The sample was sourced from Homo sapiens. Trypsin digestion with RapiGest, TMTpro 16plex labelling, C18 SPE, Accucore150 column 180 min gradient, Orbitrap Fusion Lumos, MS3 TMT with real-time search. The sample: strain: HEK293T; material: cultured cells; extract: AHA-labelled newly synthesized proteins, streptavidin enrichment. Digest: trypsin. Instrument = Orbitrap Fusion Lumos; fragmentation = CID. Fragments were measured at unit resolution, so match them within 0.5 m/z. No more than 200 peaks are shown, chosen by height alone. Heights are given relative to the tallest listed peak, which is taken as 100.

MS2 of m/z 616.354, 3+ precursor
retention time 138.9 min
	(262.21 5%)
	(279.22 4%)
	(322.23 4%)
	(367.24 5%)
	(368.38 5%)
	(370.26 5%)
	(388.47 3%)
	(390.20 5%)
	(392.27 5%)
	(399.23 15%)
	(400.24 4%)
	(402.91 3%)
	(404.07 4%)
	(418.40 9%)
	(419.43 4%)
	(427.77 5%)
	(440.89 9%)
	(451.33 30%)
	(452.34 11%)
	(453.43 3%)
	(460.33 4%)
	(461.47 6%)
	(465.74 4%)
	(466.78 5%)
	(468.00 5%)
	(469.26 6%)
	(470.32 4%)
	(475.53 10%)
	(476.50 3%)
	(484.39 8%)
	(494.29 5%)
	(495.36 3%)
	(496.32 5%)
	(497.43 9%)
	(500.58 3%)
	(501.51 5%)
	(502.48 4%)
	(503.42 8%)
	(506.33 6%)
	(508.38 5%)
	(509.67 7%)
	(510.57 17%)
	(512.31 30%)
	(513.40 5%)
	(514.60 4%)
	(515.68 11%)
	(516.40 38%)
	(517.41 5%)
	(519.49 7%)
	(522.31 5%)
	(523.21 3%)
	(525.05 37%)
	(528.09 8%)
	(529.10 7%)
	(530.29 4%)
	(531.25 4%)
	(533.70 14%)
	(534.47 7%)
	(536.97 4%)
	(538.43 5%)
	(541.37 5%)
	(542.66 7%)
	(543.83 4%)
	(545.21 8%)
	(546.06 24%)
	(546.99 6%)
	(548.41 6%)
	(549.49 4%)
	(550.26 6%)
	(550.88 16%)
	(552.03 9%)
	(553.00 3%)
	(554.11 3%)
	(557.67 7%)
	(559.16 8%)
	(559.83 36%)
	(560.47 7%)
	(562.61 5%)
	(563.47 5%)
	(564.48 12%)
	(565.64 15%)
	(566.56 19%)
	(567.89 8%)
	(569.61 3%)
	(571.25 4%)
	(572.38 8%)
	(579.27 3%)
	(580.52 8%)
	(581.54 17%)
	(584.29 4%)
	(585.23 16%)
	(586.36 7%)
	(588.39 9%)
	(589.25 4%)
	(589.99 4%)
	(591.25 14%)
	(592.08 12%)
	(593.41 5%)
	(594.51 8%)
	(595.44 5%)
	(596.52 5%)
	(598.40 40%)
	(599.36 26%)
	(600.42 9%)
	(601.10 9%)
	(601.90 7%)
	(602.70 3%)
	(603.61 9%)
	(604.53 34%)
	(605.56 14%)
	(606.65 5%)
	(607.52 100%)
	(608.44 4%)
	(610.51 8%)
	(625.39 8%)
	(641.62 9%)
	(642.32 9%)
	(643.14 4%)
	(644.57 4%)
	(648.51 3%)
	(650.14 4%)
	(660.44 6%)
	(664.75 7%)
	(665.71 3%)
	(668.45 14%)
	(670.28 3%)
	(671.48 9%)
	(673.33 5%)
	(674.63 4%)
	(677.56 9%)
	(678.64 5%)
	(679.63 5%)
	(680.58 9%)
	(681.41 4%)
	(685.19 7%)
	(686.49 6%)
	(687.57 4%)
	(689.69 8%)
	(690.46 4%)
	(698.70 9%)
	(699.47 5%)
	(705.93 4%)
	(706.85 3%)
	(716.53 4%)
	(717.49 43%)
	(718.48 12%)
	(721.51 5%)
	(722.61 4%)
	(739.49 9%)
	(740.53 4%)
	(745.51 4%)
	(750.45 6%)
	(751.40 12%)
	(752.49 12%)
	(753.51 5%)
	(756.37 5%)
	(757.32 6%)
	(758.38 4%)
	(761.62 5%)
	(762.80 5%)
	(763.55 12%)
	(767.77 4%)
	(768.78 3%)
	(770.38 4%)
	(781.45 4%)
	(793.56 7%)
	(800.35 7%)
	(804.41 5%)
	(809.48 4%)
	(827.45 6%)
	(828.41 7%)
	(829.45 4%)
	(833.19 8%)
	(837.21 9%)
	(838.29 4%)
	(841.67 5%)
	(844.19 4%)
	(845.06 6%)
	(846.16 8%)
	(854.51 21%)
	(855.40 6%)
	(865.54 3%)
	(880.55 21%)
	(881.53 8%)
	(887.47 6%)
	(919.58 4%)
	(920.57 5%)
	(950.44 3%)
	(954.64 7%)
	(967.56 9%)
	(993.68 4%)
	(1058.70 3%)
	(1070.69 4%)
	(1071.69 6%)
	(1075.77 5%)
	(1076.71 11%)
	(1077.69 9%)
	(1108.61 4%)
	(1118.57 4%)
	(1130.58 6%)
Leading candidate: [+304.2071]-LWIYIDNILHSR
Certainty: secure, 99%
Modified residues: a TMTpro tag on the N-terminus; Chemical formula: C81[13C]7H136N20[15N]2O21; Theoretical neutral mass: 1846.0426 Da; Intensity explained: 20%; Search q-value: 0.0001; Observed mass: 1846.040 Da
Labelled peaks: 717.49: b3 | 604.53: b2 | 512.31: y4 | 546.06: b6-H2O(2+) | 880.55: b4 | 854.51: y7 | 399.23: y3 | 668.45: b8(2+) | 605.56: b2 M+1 | 718.48: b3 M+1 | 837.21: b11(2+) | 418.40: b1 | 739.49: y6 | 967.56: y8 | 484.39: y8(2+) | 881.53: b4 M+1 | 625.39: y5 | 855.40: y7 M+1 | 1130.58: y9 | 262.21: y2 | 513.40: y4 M+1 | 740.53: y6 M+1 | 1108.61: b6 | 400.24: y3 M+1 | 993.68: b5 | 419.43: b1 M+1